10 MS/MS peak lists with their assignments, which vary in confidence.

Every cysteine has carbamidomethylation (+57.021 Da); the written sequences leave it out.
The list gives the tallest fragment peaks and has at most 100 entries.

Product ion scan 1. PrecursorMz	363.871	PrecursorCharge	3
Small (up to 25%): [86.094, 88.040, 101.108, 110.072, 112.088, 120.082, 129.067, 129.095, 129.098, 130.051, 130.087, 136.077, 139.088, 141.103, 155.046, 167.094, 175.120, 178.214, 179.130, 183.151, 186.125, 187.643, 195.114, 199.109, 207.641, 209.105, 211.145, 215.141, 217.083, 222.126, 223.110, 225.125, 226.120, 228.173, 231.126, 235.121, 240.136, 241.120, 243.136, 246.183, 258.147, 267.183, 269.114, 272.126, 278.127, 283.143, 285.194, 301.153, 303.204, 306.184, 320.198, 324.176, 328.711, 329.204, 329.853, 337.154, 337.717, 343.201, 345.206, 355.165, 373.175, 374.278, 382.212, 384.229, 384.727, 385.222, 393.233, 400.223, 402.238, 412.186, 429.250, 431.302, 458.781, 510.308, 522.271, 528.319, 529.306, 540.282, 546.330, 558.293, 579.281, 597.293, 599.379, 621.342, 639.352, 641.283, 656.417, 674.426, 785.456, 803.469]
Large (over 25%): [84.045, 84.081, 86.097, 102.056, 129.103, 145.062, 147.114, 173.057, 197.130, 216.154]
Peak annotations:
- 147.114: y1 +K
- 246.183: y2 +V
- 374.278: y3 +K
- 187.643: y3^2+
- 431.302: y4 +G
- 216.154: y4^2+
- 546.330: y5 +D
- 674.426: y6 +K
- 337.717: y6^2+
- 803.469: y7 +E
- 402.238: y7^2+
- 458.781: y8^2+ +I
- 129.103: y1-H2O
- 130.087: y1-NH3
- 228.173: y2-H2O
- 179.130: y3-NH3^2+
- 207.641: y4-NH3^2+
- 528.319: y5-H2O
- 529.306: y5-NH3
- 656.417: y6-H2O
- 328.711: y6-H2O^2+
- 329.204: y6-NH3^2+
- 785.456: y7-H2O
- 393.233: y7-H2O^2+
- 285.194: int(GKV)
- 301.153: int(KDG)
- 355.165: int(EKD-H2O)
- 373.175: int(EKD)
- 400.223: int(DGKV)
- 429.250: int(KDGK)
- 84.045: immonium E-H2O
- 84.081: immonium K-NH3
- 86.097: immonium L/I
- 88.040: immonium D
- 101.108: immonium K
- 102.056: immonium E
Candidate: [Acetyl]-EIEKDGKVK at M+2 99%
Molecular formula: C47H82N12O17; Neutral mass: 1088.591 Da (M+2 peak); Order taken from the database: none

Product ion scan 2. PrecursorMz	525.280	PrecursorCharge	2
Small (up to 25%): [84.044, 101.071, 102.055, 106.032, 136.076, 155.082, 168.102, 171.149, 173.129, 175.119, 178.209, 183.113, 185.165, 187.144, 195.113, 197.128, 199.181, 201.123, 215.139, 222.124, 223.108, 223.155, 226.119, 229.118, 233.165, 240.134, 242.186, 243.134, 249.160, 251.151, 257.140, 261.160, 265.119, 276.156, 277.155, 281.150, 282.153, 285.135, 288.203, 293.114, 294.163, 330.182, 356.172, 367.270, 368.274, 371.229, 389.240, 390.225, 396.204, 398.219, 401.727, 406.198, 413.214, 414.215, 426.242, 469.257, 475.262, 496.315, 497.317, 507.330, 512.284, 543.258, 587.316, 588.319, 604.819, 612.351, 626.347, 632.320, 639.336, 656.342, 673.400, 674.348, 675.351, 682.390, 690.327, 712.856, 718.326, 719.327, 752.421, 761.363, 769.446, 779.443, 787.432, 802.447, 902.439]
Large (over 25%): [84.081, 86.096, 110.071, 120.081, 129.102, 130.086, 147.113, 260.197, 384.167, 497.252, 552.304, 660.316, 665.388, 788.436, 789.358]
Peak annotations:
- 147.113: y1 +K
- 260.197: y2 +I
- 389.240: y3 +E
- 552.304: y4 +Y
- 665.388: y5 +I
- 802.447: y6 +H
- 401.727: y6^2+
- 475.262: y7^2+ +F
- 384.167: b3 +[Acetyl]-GFH
- 497.252: b4 +I
- 660.316: b5 +Y
- 789.358: b6 +E
- 902.439: b7 +I
- 129.102: y1-H2O
- 130.086: y1-NH3
- 242.186: y2-H2O
- 371.229: y3-H2O
- 356.172: a3
- 469.257: a4
- 632.320: a5
- 761.363: a6
- 215.139: int(EI-CO)
- 223.155: int(HI-CO)
- 243.134: int(EI)
- 249.160: int(IY-CO)
- 251.151: int(HI)
- 257.140: int(FH-CO)
- 265.119: int(YE-CO)
- 277.155: int(IY)
- 285.135: int(FH)
- 293.114: int(YE)
- 398.219: int(FHI)
- 406.198: int(IYE)
- 414.215: int(HIY)
- 543.258: int(HIYE)
- 84.044: immonium E-H2O
- 84.081: immonium K-NH3
- 86.096: immonium L/I
- 102.055: immonium E
- 110.071: immonium H
- 120.081: immonium F
- 136.076: immonium Y
Candidate: [Acetyl]-GFHIYEIK at M+1 99%
Molecular formula: C51H73N11O13; Neutral mass: 1048.545 Da (M+1 peak); Order taken from the database: none

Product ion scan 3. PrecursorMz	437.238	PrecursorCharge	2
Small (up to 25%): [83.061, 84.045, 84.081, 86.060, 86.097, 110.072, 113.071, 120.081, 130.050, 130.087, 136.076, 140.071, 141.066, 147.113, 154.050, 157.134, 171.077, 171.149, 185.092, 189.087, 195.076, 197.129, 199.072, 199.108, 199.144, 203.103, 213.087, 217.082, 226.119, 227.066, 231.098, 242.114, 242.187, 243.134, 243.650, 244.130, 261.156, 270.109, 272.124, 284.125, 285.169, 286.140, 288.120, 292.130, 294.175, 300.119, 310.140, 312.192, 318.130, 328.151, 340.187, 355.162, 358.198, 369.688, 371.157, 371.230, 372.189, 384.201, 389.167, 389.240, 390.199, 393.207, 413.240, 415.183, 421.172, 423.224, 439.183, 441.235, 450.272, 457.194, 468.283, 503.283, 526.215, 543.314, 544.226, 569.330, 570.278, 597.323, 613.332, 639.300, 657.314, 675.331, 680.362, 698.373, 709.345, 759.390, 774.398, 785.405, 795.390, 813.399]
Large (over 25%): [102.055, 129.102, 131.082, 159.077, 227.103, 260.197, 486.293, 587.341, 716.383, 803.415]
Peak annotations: no ion series assigned
Candidate: not identified
Neutral mass: 872.461 Da

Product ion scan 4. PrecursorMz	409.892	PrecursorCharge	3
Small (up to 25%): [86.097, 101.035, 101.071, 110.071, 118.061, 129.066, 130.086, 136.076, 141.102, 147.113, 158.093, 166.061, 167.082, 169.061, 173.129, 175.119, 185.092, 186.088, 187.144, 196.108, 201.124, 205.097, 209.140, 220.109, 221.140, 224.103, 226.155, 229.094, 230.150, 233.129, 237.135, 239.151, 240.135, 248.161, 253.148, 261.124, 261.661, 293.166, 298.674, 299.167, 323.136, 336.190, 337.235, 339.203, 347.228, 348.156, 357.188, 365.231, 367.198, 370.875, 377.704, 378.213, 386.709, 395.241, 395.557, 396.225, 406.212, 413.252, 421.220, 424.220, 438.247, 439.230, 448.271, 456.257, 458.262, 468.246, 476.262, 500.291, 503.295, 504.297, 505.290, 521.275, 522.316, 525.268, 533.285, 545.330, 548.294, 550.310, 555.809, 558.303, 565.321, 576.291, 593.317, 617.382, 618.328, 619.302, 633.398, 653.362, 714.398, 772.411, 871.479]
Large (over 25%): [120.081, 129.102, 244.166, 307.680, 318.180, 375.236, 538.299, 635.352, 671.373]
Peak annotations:
- 175.119: y1 +R
- 375.236: y3 +SL
- 538.299: y4 +Y
- 635.352: y5 +P
- 318.180: y5^2+
- 772.411: y6 +H
- 386.709: y6^2+
- 871.479: y7 +V
- 500.291: y8^2+ +K
- 158.093: y1-NH3
- 521.275: y4-NH3
- 618.328: y5-NH3
- 377.704: y6-H2O^2+
- 555.809: y9-H2O^2+
- 173.129: int(SL-CO)
- 201.124: int(SL)
- 209.140: int(VH-CO)
- 233.129: int(PY-CO)
- 237.135: int(VH)
- 261.124: int(PY)
- 348.156: int(PYS)
- 365.231: int(KVH)
- 86.097: immonium L/I
- 110.071: immonium H
- 136.076: immonium Y
Candidate: [Acetyl]-GQ[Deamidated]KVHPYSLR 60% or [Acetyl]-GQKVHPYSLR at M+1 30%
Either deamidation, or the instrument picked a heavier isotope.
Neutral mass: 1226.654 Da

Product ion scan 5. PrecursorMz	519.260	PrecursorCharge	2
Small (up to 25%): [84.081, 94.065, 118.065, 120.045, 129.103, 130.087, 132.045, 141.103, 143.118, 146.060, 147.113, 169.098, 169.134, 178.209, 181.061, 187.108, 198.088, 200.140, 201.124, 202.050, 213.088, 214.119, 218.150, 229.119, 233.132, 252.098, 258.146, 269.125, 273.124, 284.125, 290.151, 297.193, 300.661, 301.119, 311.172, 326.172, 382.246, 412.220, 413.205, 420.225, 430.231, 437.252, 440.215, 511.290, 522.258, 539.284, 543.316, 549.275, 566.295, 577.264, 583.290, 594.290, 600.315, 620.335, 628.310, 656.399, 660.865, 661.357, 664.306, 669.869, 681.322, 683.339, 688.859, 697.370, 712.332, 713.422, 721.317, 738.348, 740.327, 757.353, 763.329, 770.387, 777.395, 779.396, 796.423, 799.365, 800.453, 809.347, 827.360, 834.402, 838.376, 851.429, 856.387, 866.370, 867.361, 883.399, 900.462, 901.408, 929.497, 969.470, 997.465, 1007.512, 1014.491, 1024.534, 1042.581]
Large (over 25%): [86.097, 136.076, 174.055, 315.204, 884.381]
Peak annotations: no ion series assigned
Candidate: no peptide assigned
Neutral mass: 1036.505 Da

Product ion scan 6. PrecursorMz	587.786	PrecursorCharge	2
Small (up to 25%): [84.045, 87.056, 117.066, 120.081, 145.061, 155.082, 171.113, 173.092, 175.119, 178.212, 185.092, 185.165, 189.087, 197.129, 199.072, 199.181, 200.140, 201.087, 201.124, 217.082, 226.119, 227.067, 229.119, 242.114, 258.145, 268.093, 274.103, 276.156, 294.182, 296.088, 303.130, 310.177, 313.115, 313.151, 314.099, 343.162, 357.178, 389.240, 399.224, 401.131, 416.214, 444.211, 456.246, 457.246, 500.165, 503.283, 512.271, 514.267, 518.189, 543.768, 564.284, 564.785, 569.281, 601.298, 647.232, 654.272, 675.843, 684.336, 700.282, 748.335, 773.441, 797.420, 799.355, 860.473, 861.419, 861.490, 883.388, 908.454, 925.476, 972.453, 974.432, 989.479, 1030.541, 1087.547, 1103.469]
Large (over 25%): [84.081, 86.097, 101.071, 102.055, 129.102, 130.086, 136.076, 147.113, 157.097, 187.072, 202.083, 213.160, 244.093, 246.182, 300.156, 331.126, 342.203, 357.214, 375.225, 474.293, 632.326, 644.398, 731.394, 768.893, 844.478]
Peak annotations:
- 147.113: y1 +K
- 294.182: y2 +F
- 457.246: y3 +Y
- 514.267: y4 +G
- 601.298: y5 +S
- 748.335: y6 +M[Oxidation]
- 861.419: y7 +I
- 989.479: y8 +Q
- 543.768: y9^2+ +P
- 185.092: b2 +SP
- 313.151: b3 +Q
- 129.102: y1-H2O
- 130.086: y1-NH3
- 684.336: y6-CH4SO
- 797.420: y7-CH4SO
- 925.476: y8-CH4SO
- 972.453: y8-NH3
- 157.097: a2
- 84.045: immonium Q-NH3
- 84.081: immonium K-NH3
- 86.097: immonium L/I
- 101.071: immonium Q
- 120.081: immonium F
- 136.076: immonium Y
Candidate: SPQIM[Oxidation]SGYFK at M+1 99%
Molecular formula: C53H80N12O16S; Neutral mass: 1173.557 Da (M+1 peak); Order taken from the database: none

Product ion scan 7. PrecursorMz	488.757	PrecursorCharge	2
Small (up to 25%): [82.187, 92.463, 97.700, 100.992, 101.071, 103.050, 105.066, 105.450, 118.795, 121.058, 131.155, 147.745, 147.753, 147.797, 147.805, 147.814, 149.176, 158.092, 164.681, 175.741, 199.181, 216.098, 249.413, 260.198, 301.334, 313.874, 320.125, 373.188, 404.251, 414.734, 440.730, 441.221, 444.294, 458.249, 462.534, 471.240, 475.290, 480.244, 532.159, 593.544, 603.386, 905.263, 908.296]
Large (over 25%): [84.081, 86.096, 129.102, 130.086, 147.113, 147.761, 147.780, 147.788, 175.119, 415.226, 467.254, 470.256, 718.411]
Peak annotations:
- 147.113: y1 +K
- 260.198: y2 +I
- 404.251: y4 +GS
- 475.290: y5 +A
- 603.386: y6 +K
- 718.411: y7 +D
- 129.102: y1-H2O
- 130.086: y1-NH3
- 414.734: y8-H2O^2+
- 415.226: y8-NH3^2+
- 216.098: int(AGS)
- 84.081: immonium K-NH3
- 86.096: immonium L/I
- 101.071: immonium Q
Candidate: [Acetyl]-SQDKAGSIK at M+1 90%
Molecular formula: C40H70N12O16; Neutral mass: 975.499 Da (M+1 peak); Order taken from the database: S1-Q2, G6-S7

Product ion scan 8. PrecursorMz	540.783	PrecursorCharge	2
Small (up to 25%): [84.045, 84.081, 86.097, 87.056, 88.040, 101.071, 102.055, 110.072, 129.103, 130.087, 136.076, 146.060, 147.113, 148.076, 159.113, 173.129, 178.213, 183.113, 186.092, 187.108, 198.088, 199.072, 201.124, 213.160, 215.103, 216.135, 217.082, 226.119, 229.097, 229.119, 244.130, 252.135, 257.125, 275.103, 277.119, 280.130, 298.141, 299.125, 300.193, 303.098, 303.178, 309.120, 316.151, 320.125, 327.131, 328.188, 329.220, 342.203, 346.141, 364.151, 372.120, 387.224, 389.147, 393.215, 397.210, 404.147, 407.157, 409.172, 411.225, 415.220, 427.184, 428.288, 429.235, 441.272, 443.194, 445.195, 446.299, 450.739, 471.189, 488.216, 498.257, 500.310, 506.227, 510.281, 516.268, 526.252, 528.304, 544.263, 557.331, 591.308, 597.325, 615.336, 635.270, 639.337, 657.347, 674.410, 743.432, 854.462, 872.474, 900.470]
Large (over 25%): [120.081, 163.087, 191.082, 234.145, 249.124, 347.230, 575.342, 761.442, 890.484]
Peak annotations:
- 147.113: y1 +K
- 234.145: y2 +S
- 347.230: y3 +L
- 446.299: y4 +V
- 575.342: y5 +E
- 674.410: y6 +V
- 761.442: y7 +S
- 890.484: y8 +E
- 129.103: y1-H2O
- 130.087: y1-NH3
- 216.135: y2-H2O
- 329.220: y3-H2O
- 428.288: y4-H2O
- 557.331: y5-H2O
- 743.432: y7-H2O
- 872.474: y8-H2O
- 159.113: int(SV-CO)
- 173.129: int(LS-CO)
- 183.113: int(LS-H2O)
- 187.108: int(SV)
- 199.072: int(ES-H2O)
- 201.124: int(LS)
- 213.160: int(VL)
- 217.082: int(ES)
- 229.119: int(VE)
- 298.141: int(ESV-H2O)
- 300.193: int(VLS)
- 316.151: int(ESV)
- 328.188: int(VEV)
- 342.203: int(EVL)
- 415.220: int(SVEV)
- 429.235: int(EVLS)
- 441.272: int(VEVL)
- 445.195: int(ESVE)
- 84.045: immonium E-H2O
- 84.081: immonium K-NH3
- 86.097: immonium L/I
- 102.055: immonium E
- 120.081: immonium F
Candidate: [Acetyl]-FESVEVLSK at M+1 90%
Molecular formula: C49H78N10O17; Neutral mass: 1079.551 Da (M+1 peak); Order taken from the database: none

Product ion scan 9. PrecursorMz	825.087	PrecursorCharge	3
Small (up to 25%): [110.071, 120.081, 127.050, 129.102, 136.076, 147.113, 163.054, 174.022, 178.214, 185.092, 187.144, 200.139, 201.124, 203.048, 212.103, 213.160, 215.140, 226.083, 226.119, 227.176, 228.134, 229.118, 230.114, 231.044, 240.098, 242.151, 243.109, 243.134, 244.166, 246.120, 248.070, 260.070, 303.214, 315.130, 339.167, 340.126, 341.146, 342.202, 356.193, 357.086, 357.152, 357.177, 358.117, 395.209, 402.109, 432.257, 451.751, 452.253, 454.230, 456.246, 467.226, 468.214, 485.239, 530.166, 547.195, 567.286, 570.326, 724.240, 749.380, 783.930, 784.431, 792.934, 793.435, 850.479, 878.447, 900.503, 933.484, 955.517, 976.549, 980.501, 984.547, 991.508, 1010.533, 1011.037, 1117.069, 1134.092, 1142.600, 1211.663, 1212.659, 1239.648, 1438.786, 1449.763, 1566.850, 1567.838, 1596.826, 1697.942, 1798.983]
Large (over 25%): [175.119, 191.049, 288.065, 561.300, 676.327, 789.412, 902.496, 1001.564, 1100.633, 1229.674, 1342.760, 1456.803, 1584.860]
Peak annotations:
- 175.119: y1 +R
- 303.214: y2 +K
- 432.257: y3 +E
- 561.300: y4 +E
- 676.327: y5 +D
- 789.412: y6 +I
- 395.209: y6^2+
- 902.496: y7 +L
- 451.751: y7^2+
- 1001.564: y8 +V
- 1100.633: y9 +V
- 1229.674: y10 +E
- 1342.760: y11 +L
- 1456.803: y12 +N
- 1584.860: y13 +Q
- 792.934: y13^2+
- 1697.942: y14 +I
- 1798.983: y15 +T
- 984.547: y8-NH3
- 1211.663: y10-H2O
- 1212.659: y10-NH3
- 1438.786: y12-H2O
- 1566.850: y13-H2O
- 1567.838: y13-NH3
- 783.930: y13-H2O^2+
- 955.517: y16-NH3^2+
- 240.098: b3-CH4SO
- 187.144: int(TI-CO)
- 200.139: int(NL-CO)
- 201.124: int(EV-CO)
- 212.103: int(QT-H2O)
- 213.160: int(VL)
- 215.140: int(TI)
- 227.176: int(LI)
- 228.134: int(NL)
- 229.118: int(EV)
- 230.114: int(QT)
- 242.151: int(IQ)
- 243.109: int(NQ)
- 243.134: int(LE)
- 339.167: int(NLE-H2O)
- 342.202: int(LEV)
- 356.193: int(IQN)
- 357.152: int(GGNQ)
- 357.177: int(NLE)
- 456.246: int(NLEV)
- 485.239: int(QNLE)
- 452.253: y7^2+ M+1
- 784.431: y13-H2O^2+ M+1
- 793.435: y13^2+ M+1
Candidate: [Acetyl]-M[Oxidation]GGNQQTIQNLEVVLIDEEKR at M+1 85%
Molecular formula: C103H174N30O38S; Neutral mass: 2472.239 Da (M+1 peak); Order taken from the database: M1-Q6

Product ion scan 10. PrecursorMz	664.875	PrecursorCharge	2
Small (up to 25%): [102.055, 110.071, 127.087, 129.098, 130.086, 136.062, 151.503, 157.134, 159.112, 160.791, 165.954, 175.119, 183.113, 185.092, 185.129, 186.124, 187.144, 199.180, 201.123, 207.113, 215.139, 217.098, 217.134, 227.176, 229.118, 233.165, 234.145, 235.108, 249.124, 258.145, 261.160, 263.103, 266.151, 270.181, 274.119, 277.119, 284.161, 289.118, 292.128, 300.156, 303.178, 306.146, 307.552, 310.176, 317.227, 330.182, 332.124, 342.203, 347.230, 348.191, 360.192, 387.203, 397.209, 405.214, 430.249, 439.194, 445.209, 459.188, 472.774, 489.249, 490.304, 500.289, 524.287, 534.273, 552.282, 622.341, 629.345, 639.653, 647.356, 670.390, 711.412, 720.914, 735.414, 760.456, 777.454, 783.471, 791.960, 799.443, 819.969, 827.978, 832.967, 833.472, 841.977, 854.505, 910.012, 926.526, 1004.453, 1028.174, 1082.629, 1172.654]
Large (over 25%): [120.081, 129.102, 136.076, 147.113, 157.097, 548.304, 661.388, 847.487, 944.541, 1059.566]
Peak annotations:
- 147.113: y1 +K
- 234.145: y2 +S
- 347.230: y3 +L
- 548.304: y5 +SN
- 661.388: y6 +I
- 760.456: y7 +V
- 847.487: y8 +S
- 944.541: y9 +P
- 472.774: y9^2+
- 1059.566: y10 +D
- 1172.654: y11 +L
- 129.102: y1-H2O
- 130.086: y1-NH3
- 926.526: y9-H2O
- 266.151: int(PSV-H2O)
- 284.161: int(PSV)
Candidate: [Acetyl]-LLDPSVISNLSK at M+1 90%
Molecular formula: C59H102N14O20; Neutral mass: 1327.735 Da (M+1 peak); Order taken from the database: S8-N9

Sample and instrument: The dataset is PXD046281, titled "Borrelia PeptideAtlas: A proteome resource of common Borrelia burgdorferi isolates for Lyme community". This one is from Borreliella burgdorferi.